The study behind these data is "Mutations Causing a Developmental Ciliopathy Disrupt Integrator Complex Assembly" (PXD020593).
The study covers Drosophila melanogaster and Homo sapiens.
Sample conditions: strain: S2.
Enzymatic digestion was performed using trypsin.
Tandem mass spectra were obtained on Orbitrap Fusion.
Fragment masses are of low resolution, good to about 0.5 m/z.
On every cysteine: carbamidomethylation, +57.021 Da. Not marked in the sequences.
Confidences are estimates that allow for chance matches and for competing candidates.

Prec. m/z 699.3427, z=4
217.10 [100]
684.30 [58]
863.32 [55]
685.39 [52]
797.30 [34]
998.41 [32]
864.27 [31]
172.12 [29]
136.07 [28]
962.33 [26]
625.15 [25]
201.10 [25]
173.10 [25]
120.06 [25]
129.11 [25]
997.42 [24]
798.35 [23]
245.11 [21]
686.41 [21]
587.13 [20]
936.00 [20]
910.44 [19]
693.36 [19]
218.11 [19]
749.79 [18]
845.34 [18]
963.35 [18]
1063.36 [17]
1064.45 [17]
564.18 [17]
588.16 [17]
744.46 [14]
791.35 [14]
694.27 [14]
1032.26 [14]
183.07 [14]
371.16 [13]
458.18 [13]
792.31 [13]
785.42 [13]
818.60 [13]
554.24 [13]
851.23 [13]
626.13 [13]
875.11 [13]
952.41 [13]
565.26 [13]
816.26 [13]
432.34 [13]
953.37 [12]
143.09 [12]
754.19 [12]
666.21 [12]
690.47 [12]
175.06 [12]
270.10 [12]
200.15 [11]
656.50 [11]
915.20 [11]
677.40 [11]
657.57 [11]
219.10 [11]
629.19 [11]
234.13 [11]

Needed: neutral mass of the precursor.
Mass (neutral) 2793.342 Da, computed as (m/z − 1.00728) × 4.

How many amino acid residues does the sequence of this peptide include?
The peptide is 25 residues long.

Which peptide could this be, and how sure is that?
MLSSLSIHQFMGVDNATVYLESHSK (prob. 99%)

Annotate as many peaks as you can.
imm(F) = 120.06, y1-H2O = 129.11, imm(Y) = 136.07, a2 = 217.10, y2 = 234.13, b2 = 245.11, y3 = 371.16, y7²⁺ = 432.34, y4 = 458.18, y5 = 587.13, y7 = 863.32, y7 M+1 = 864.27, y8 = 962.33, b9 = 997.42, y18²⁺ = 1032.26, y9 = 1063.36

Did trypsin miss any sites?
No.

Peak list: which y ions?
y2, y3, y4, y5, y7, y8, y9 and y18.

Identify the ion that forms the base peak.
The signal at m/z 217.10 corresponds to a2, namely the first 2 residues (ML), charge 1+, minus CO.